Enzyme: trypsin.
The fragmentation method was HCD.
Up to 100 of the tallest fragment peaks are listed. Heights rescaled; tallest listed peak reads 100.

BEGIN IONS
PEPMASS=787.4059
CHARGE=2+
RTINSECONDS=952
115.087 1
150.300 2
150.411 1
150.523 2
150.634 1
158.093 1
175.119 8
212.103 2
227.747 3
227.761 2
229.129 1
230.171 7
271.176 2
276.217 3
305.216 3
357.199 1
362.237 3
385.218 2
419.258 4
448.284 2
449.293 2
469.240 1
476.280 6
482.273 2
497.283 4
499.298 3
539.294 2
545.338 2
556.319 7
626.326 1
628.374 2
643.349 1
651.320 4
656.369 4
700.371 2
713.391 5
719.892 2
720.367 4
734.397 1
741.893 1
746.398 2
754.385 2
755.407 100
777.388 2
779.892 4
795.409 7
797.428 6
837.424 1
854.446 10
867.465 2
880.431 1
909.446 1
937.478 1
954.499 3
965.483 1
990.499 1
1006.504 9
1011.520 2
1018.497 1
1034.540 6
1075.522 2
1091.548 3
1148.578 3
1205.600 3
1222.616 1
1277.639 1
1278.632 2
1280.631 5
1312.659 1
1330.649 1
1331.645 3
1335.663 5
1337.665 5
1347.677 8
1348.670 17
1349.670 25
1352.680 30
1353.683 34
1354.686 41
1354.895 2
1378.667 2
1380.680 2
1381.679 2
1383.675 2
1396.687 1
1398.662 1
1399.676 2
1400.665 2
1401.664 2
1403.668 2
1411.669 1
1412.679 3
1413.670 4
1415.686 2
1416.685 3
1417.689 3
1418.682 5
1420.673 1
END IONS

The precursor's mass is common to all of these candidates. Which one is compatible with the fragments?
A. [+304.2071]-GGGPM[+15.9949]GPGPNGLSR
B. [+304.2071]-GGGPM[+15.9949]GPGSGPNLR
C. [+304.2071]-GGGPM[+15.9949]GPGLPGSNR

[+304.2071]-GGGPM[+15.9949]GPGSGPNLR, option B.

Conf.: confident, 99%
Peak identities:
| m/z | ion |
|---|---|
| 175.119 | y1 |
| 499.298 | y4 |
| 556.319 | y5 |
| 643.349 | y6 |
| 700.371 | y7 |
| 797.428 | y8 |
| 854.446 | y9 |
| 362.237 | b1 |
| 419.258 | b2 |
| 476.280 | b3 |
| 720.367 | b5 |
| 777.388 | b6 |
| 1018.497 | b9 |
| 1075.522 | b10 |
| 1399.676 | b13 |
| 158.093 | y1-17 |
| 271.176 | y2-17 |
| 385.218 | y3-17 |
| 482.273 | y4-17 |
| 539.294 | y5-17 |
| 626.326 | y6-17 |
| 837.424 | y9-17 |
| 937.478 | y10-64 |
| 1034.540 | y11-64 |
| 1148.578 | y13-64 |
| 656.369 | b5-64 |
| 713.391 | b6-64 |
| 867.465 | b8-64 |
| 954.499 | b9-64 |
| 1011.520 | b10-64 |
| 1222.616 | b12-64 |
| 1381.679 | b13-18 |
| 448.284 | a3 |
| 990.499 | a9 |
| 755.407 | prec-64(2+) |
| 305.216 | cleaved tag |